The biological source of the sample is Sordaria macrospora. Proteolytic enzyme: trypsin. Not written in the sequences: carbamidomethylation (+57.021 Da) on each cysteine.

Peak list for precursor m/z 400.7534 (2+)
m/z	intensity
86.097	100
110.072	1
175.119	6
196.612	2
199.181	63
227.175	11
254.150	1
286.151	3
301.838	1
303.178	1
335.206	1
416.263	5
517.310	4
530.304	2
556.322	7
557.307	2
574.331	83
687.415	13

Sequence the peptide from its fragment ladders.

The neutral mass is 799.492 Da for the 2+ precursor at m/z 400.7534.

y series, reading in from the C-terminus, initial value water plus a proton (19.018):
y1 175.119: +156.101 = R
y2 303.178: +128.059 = Q
y3 416.263: +113.085 = L/I
y4 517.310: +101.047 = T
y5 574.331: +57.021 = G
y6 687.415: +113.084 = L/I
Gap from the last y ion to MH+: 113.08 = L/I

With a calculated mass of 799.492 Da, LLGTLQR is the matched peptide. The steps do not tell L from I, so the letters chosen there are not shown by the ladders.

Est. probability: 99%
Peaks accounted for:
L/I immonium 86.097
y1 175.119
a2 199.181
b2 227.175
y2-17 286.151
y2 303.178
y6-18(2+) 335.206
y3 416.263
y4 517.310
y5-18 556.322
y5-17 557.307
y5 574.331
y6 687.415